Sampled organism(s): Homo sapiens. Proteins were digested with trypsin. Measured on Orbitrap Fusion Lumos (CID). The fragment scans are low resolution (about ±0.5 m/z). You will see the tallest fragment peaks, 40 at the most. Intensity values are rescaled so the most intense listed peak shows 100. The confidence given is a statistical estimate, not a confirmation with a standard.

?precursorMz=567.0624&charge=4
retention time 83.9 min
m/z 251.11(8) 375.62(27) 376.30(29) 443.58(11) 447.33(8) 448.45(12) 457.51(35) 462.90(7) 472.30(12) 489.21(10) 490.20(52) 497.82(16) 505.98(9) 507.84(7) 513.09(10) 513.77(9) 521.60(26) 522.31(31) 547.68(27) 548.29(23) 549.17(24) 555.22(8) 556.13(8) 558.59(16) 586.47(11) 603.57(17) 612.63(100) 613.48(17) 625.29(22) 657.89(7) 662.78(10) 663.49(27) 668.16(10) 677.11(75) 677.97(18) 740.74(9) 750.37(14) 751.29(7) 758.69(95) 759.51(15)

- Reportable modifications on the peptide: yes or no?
  Yes, it is modified: a TMT 6/10/11-plex tag on K4 and a TMT 6/10/11-plex tag on K15.

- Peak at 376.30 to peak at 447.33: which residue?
  A gap of 71.03 fits alanine (A), residue mass 71.04.

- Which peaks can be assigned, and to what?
  376.30  y1 +K[TMT6plex]
447.33  y2 +A
462.90  y6^2+
548.29  y8^2+ +GI
612.63  y9^2+ +E
677.11  y10^2+ +E
758.69  y11^2+ +Y
750.37  b4
457.51  b5^2+ +Y
586.47  b7^2+ +EE
251.11  a2
751.29  b4 13C

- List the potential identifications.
  DYNK[TMT6plex]YEEGINIHLAK[TMT6plex] [near certain, 99%]

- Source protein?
  Cleavage stimulation factor subunit 3 (CSTF3, Q12996), residues 189 to 203.

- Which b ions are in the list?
  b4, b5 and b7.